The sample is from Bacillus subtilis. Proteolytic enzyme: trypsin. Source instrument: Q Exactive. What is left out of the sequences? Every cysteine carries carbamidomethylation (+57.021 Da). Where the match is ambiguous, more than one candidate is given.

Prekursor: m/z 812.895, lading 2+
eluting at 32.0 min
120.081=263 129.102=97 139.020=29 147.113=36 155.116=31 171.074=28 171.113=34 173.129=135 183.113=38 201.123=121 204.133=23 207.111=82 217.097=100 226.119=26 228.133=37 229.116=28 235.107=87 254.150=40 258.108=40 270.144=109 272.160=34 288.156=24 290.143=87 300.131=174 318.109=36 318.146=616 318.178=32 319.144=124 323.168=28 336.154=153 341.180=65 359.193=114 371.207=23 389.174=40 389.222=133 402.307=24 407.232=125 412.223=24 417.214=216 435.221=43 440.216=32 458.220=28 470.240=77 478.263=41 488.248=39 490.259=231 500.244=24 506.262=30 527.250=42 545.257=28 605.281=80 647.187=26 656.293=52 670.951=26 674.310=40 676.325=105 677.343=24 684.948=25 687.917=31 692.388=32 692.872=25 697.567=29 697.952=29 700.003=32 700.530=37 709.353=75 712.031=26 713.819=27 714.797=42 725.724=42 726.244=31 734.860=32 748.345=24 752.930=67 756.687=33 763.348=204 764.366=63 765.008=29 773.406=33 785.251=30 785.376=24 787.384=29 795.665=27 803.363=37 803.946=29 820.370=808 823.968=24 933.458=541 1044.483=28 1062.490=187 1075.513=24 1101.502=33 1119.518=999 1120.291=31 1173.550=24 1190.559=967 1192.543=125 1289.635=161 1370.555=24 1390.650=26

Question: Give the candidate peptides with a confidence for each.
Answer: FSTVAGELGSADTVRD (confidence 99%)

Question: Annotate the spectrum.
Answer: 120.081 = F immonium, 171.113 = internal-VA, 173.129 = internal-TV-CO, 183.113 = internal-TV-H2O, 201.123 = internal-TV, 207.111 = a2, 217.097 = b2-H2O, 228.133 = internal-VAG, 235.107 = b2, 254.150 = internal-TVA-H2O, 258.108 = internal-AGE, 272.160 = internal-TVA, 290.143 = y2, 318.146 = b3-H2O, 336.154 = b3, 359.193 = internal-STVA, 371.207 = y3-H2O, 389.222 = y3, 417.214 = b4-H2O, 435.221 = b4, 458.220 = y9-H2O^2, 478.263 = a5, 488.248 = b5-H2O, 490.259 = y4, 506.262 = b5, 605.281 = y5, 674.310 = b7-H2O, 676.325 = y6, 763.348 = y7, 787.384 = b8-H2O, 803.363 = y8-NH3, 820.370 = y8, 933.458 = y9, 1044.483 = y10-H2O, 1062.490 = y10, 1101.502 = y11-H2O, 1119.518 = y11, 1173.550 = y12-NH3, 1190.559 = y12, 1289.635 = y13, 1390.650 = y14

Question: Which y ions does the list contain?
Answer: y2, y3, y4, y5, y6, y7, y8, y9, y10, y11, y12, y13 and y14.

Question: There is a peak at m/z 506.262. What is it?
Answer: Peak m/z 506.262 -> b5: the first 5 residues (FSTVA), charge 1+.

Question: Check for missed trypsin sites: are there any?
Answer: Missed cleavages: 1; C-terminal to R15.